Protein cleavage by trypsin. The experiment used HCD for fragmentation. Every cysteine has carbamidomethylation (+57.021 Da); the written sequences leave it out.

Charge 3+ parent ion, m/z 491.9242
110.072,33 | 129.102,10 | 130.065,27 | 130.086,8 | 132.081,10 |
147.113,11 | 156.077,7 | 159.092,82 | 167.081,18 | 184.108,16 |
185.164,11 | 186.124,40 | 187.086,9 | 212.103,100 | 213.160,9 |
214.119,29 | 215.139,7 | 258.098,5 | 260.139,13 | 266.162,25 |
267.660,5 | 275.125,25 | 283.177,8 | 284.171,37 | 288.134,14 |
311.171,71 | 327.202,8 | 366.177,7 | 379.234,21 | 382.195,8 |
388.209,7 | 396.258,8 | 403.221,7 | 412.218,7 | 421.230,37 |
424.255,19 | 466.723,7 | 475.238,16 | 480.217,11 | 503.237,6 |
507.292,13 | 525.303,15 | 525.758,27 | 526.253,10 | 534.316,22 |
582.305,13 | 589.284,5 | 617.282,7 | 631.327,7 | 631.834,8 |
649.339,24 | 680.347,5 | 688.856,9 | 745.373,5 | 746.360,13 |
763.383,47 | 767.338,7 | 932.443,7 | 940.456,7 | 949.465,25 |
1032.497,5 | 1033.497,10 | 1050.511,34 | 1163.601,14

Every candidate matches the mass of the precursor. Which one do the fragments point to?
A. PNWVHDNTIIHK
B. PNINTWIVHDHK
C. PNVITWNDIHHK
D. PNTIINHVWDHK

Option C, PNVITWNDIHHK.

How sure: 0.99
Fragment annotation: 110.072 H immonium; 129.102 y1-H2O; 130.086 y1-NH3; 147.113 y1; 159.092 W immonium; 184.108 a2; 185.164 internal VI-CO; 186.124 internal NV-CO; 212.103 b2; 213.160 internal VI; 214.119 internal NV; 215.139 internal IT; 260.139 internal TW-CO; 266.162 y2-H2O; 267.660 y4^2+; 275.125 internal HH; 283.177 a3; 284.171 y2; 288.134 internal TW; 311.171 b3; 327.202 internal NVI; 366.177 internal DIH; 382.195 y6^2+; 388.209 internal IHH; 396.258 a4; 403.221 y3-H2O; 421.230 y3; 424.255 b4; 466.723 y7-NH3^2+; 475.238 y7^2+; 480.217 internal NDIH; 503.237 internal DIHH; 507.292 b5-H2O; 525.303 b5; 525.758 y8^2+; 534.316 y4; 582.305 y9^2+; 631.327 y5-H2O; 631.834 y10^2+; 649.339 y5; 680.347 y11-NH3^2+; 688.856 y11^2+; 745.373 y6-H2O; 746.360 y6-NH3; 763.383 y6; 932.443 y7-NH3; 940.456 b8; 949.465 y7; 1032.497 y8-H2O; 1050.511 y8; 1163.601 y9